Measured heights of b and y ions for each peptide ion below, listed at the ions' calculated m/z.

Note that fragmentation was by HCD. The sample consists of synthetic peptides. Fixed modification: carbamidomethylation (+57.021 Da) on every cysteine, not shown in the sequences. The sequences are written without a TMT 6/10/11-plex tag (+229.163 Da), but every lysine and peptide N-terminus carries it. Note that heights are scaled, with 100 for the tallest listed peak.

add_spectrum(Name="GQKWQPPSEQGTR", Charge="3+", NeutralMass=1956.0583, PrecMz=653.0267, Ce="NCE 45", masses=[175.119, 276.167, 287.192, 333.188, 386.758, 387.691, 415.250, 436.217, 461.247, 479.797, 500.246, 543.827, 590.289, 592.353, 677.321, 684.395, 748.917, 772.508, 774.374, 871.427, 958.587, 999.485, 1086.646, 1185.565], heights=[63, 4, 26, 11, 44, 3, 30, 2, 38, 32, 7, 52, 8, 4, 19, 3, 2, 18, 46, 100, 8, 12, 9, 13], assignment=["y1", "y2", "b1", "y3", "b3++", "y7++", "b2", "y8++", "y4", "b4++", "y9++", "b5++", "y5", "b6++", "y6", "b8++", "b9++", "b3", "y7", "y8", "b4", "y9", "b5", "y10"])

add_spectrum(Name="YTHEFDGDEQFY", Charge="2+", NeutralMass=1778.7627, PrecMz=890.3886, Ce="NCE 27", masses=[182.081, 329.150, 393.234, 457.208, 494.281, 511.743, 540.253, 597.767, 631.340, 662.288, 726.317, 760.383, 799.852, 907.451, 1022.478, 1079.500, 1194.526, 1323.569, 1451.628], heights=[7, 10, 3, 2, 5, 11, 6, 54, 11, 56, 100, 18, 23, 10, 14, 4, 12, 15, 7], assignment=["y1", "y2", "b1", "y3", "b2", "b6++", "b7++", "b8++", "b3", "b9++", "b10++", "b4", "b11++", "b5", "b6", "b7", "b8", "b9", "b10"])

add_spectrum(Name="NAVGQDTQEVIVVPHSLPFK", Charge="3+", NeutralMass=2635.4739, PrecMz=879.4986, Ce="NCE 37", masses=[344.213, 376.276, 415.250, 479.290, 514.319, 523.344, 527.816, 571.340, 620.397, 699.399, 733.481, 814.426, 820.513, 915.473, 957.572, 1043.532, 1054.625, 1153.693, 1172.574, 1252.761, 1271.643, 1365.846, 1384.727, 1483.795, 1582.864], heights=[7, 20, 14, 6, 36, 5, 9, 7, 100, 16, 15, 20, 21, 14, 7, 6, 29, 3, 17, 2, 12, 1, 6, 3, 1], assignment=["b1", "y1", "b2", "y6++", "b3", "y2", "y7++", "b4", "y3", "b5", "y4", "b6", "y5", "b7", "y6", "b8", "y7", "y8", "b9", "y9", "b10", "y10", "b11", "b12", "b13"])

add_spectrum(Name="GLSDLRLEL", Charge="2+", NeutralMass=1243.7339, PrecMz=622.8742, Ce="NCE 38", masses=[132.102, 261.145, 287.192, 400.276, 436.264, 487.308, 492.806, 530.330, 557.327, 602.335, 643.414, 715.419, 845.473], heights=[2, 2, 8, 8, 17, 6, 3, 26, 9, 100, 69, 5, 2], assignment=["y1", "y2", "b1", "b2", "b6++", "b3", "b7++", "y4", "b8++", "b4", "y5", "b5", "y7"])

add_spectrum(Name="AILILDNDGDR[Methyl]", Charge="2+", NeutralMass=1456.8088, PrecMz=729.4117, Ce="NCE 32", masses=[189.135, 301.207, 304.162, 361.183, 414.291, 476.210, 527.375, 590.253, 640.460, 705.280, 753.544, 818.364, 868.570, 931.448, 982.613, 1044.532, 1097.640, 1154.662, 1157.616, 1269.689], heights=[61, 47, 1, 100, 46, 3, 49, 52, 41, 10, 18, 18, 39, 16, 5, 23, 33, 1, 17, 18], assignment=["y1", "b1", "y2", "y3", "b2", "y4", "b3", "y5", "b4", "y6", "b5", "y7", "b6", "y8", "b7", "y9", "b8", "b9", "y10", "b10"])

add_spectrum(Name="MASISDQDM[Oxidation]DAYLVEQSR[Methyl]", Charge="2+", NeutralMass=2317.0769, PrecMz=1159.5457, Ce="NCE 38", masses=[189.135, 276.167, 361.211, 404.225, 432.248, 519.280, 533.268, 632.364, 719.396, 745.420, 834.423, 908.484, 962.481, 979.521, 1077.508, 1094.548, 1339.571], heights=[40, 8, 77, 24, 67, 100, 15, 61, 27, 16, 82, 13, 19, 82, 39, 14, 8], assignment=["y1", "y2", "b1", "y3", "b2", "b3", "y4", "b4", "b5", "y6", "b6", "y7", "b7", "y8", "b8", "y9", "b10"])

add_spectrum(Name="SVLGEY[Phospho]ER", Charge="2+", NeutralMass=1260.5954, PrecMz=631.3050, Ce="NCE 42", masses=[175.119, 304.162, 317.202, 416.271, 529.355, 547.191, 586.376, 676.234, 715.419, 733.255, 846.339, 945.408, 958.448], heights=[100, 7, 71, 63, 45, 24, 36, 4, 55, 33, 21, 10, 10], assignment=["y1", "y2", "b1", "b2", "b3", "y3", "b4", "y4", "b5", "y5", "y6", "y7", "b6"])

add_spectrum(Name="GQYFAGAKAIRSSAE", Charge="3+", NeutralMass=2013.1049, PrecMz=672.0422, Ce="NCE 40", masses=[148.060, 219.098, 287.192, 306.130, 415.250, 545.825, 549.263, 578.314, 581.343, 609.854, 641.371, 645.372, 662.347, 676.890, 718.907, 725.382, 796.419, 800.438, 853.441, 864.468, 898.515, 924.478, 1090.642, 1161.679, 1218.700, 1289.737, 1436.806], heights=[34, 22, 40, 3, 86, 10, 18, 100, 11, 24, 63, 22, 19, 63, 26, 55, 22, 19, 19, 26, 4, 14, 6, 5, 15, 12, 6], assignment=["y1", "y2", "b1", "y3", "b2", "y8++", "y5", "b3", "y9++", "y10++", "b8++", "y11++", "y6", "b9++", "y12++", "b4", "b5", "y13++", "b6", "y14++", "b13++", "b7", "y8", "y9", "y10", "y11", "y12"])

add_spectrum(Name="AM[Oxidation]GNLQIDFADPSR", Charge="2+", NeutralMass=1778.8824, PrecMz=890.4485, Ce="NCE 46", masses=[175.119, 262.151, 301.207, 359.204, 448.243, 619.307, 692.336], heights=[43, 4, 16, 100, 1, 3, 6], assignment=["y1", "y2", "b1", "y3", "b2", "b4", "y6"])

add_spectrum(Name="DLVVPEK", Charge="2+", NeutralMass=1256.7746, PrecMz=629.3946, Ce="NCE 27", masses=[345.197, 376.276, 458.281, 505.318, 557.350, 602.371, 656.418, 701.440, 753.471, 800.508, 882.513, 913.592], heights=[25, 18, 24, 2, 51, 100, 72, 30, 1, 11, 5, 8], assignment=["b1", "y1", "b2", "y2", "b3", "y3", "b4", "y4", "b5", "y5", "b6", "y6"])

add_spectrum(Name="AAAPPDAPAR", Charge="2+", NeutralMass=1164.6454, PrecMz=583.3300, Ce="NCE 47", masses=[175.119, 246.156, 301.207, 343.209, 362.193, 372.244, 414.246, 443.282, 529.273, 540.334, 626.326, 723.378, 752.414, 794.416, 823.451, 865.453], heights=[39, 2, 35, 12, 1, 57, 100, 64, 2, 3, 4, 10, 15, 2, 4, 3], assignment=["y1", "y2", "b1", "y3", "y7++", "b2", "y4", "b3", "y5", "b4", "y6", "y7", "b6", "y8", "b7", "y9"])